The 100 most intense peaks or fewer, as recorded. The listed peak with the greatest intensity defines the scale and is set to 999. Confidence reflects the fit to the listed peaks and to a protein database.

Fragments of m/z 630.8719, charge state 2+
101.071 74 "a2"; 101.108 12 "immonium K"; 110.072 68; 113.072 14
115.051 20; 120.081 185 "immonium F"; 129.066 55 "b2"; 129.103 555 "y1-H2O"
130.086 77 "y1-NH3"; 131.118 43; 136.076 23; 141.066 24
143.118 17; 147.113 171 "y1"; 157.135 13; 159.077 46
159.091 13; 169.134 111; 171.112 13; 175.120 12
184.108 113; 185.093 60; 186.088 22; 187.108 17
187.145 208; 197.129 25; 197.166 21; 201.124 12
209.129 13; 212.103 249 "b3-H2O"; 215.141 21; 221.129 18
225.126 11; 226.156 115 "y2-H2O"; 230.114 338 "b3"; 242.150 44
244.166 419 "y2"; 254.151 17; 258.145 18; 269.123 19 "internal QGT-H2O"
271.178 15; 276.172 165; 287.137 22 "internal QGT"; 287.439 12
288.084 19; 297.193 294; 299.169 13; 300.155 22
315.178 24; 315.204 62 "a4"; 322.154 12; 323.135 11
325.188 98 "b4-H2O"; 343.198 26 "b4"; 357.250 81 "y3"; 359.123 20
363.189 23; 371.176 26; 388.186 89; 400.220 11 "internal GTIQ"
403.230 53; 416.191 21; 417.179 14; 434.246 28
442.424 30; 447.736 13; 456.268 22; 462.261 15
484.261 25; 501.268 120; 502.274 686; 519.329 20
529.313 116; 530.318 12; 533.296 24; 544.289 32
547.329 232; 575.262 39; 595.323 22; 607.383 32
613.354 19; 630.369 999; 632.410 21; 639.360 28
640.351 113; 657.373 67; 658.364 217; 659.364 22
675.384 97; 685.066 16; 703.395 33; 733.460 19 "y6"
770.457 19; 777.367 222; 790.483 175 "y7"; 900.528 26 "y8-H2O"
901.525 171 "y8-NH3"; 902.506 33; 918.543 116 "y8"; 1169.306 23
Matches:
1. AGTIQGTFKLPK 99%
Formula: C58H97N15O16; Theoretical neutral mass: 1259.7238 Da; Error: +4.3 ppm; Matched intensity: 37%; Bond coverage: 8 of 11; Protein: Lipoprotein (FUT82_14450, A0AAE6M8L7); Position in protein: 62-73

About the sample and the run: Sample details: material: cell pellet. Proteins were subjected to digestion with trypsin. The instrument used was Q Exactive.